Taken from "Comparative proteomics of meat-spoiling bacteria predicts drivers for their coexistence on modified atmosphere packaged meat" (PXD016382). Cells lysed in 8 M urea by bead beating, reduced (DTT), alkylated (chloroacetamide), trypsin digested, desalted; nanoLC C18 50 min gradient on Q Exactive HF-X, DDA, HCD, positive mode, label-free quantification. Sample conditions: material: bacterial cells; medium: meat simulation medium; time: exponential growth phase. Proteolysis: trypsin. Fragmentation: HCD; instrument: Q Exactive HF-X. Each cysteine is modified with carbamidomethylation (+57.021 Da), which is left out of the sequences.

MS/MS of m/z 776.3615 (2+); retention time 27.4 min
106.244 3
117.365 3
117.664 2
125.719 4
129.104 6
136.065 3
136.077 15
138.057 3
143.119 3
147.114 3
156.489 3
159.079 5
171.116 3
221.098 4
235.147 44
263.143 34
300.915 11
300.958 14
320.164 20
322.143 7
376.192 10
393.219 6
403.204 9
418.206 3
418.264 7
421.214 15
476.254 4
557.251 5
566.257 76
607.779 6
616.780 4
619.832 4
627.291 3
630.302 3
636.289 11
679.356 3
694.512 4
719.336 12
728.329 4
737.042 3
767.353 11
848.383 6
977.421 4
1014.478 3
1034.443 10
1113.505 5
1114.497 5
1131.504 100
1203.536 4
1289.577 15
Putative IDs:
- VYGTPGEEGGENGSAK - near certain, 99%
Modified residues: none
Monoisotopic mass: 1550.6849 Da
Explained intensity: 80%
From protein: Peptidase M20 domain-containing protein 2 (RAK27_14955, A0AAW9K288)
Position in protein: 124-139
Precursor neutral mass: 1550.708 Da
Order taken from the database: V1-Y2, G9-E11, N12-A15
Ion assignments:
129.104 y1-18
136.077 imm. Y
147.114 y1
159.079 internal GT
235.147 a2
263.143 b2
320.164 b3
322.143 internal YGT
393.219 a4
403.204 b4-18
421.214 b4
476.254 y5
557.251 y12-18(2+)
566.257 y12(2+)
607.779 y13-18(2+)
616.780 y13(2+)
636.289 y14-18(2+)
719.336 y8
767.353 precursor-18(2+)
848.383 y9
977.421 y10
1034.443 y11
1113.505 y12-18
1131.504 y12
1289.577 y14